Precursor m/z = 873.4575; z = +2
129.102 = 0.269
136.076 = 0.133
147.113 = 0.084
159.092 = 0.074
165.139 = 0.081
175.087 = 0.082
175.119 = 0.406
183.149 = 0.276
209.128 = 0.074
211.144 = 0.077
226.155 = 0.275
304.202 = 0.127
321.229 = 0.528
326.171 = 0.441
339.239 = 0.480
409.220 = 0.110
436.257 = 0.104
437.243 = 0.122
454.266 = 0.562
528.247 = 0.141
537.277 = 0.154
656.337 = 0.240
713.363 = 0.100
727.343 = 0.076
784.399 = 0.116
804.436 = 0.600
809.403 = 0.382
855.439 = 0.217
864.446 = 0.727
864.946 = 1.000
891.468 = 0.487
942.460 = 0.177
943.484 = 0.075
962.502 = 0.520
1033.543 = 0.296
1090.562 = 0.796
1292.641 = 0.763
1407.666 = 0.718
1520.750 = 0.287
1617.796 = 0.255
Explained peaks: 175.119 y1, 409.220 y3, 537.277 y4, 804.436 y7, 891.468 y8, 962.502 y9, 1033.543 y10, 1090.562 y11, 1292.641 y12, 1407.666 y13, 1520.750 y14, 1617.796 y15, 809.403 y15(2+), 226.155 b2, 339.239 b3, 454.266 b4, 656.337 b5, 713.363 b6, 784.399 b7, 855.439 b8, 942.460 b9, 209.128 b2-NH3, 321.229 b3-H2O, 436.257 b4-H2O, 437.243 b4-NH3, 864.446 precursor-H2O(2+), 864.946 precursor-NH3(2+), 183.149 PI-CO internal, 211.144 PI internal, 326.171 PID internal, 528.247 PIDW(ox) internal, 159.092 imm(W)
Best hit: KPIDW(ox)GAASPAVQSFR
Estimated confidence: fairly high, 90%
Mods: oxidation on W5 | Calculated mass: 1744.8897 Da | Precursor error: +6.2 ppm | Share of listed intensity explained: 93% | Protein: Gamma-crystallin S (CRYGS, P22914) | Protein's organism: Homo sapiens | Order taken from the database: P10-V12, S14-F15

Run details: organism=Homo sapiens. The sample: material: lens fiber cells; extract: urea-insoluble fraction; lens region: outer nucleus. Proteolysis was carried out with trypsin. The mass spectrometer used was Q Exactive, with HCD as the fragmentation method.